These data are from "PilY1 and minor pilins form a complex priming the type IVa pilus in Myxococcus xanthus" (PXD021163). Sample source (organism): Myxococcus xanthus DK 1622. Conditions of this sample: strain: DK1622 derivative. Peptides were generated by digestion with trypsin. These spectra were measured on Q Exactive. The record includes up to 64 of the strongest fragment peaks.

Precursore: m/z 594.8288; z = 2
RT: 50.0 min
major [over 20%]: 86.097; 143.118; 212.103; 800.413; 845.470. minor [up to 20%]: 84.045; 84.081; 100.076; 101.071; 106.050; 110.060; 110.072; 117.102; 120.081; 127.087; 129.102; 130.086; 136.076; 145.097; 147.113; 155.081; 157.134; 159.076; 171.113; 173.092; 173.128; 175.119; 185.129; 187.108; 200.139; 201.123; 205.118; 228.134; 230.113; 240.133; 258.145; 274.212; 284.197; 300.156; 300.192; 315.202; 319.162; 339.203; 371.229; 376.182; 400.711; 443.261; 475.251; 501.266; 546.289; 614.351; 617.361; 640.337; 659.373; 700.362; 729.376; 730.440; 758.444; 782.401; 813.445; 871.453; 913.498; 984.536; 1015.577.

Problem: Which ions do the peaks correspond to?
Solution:
y1 +S	106.050
y2 +V	205.118
b5	501.266
b6 +I	614.351
b7 +D	729.376
b8 +A	800.413
b8^2	400.711
b9 +I	913.498
b10 +A	984.536
y2-H2O	187.108
y3-H2O	258.145
y4-H2O	371.229
b8-H2O	782.401
internal IAV	284.197
internal IDA	300.156
internal SKV	315.202
immonium E-H2O	84.045
immonium K-NH3	84.081
immonium L/I	86.097

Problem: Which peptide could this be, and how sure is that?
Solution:
#1 GSKVEIDAIAVS (0.99)

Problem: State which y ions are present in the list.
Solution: y1 and y2.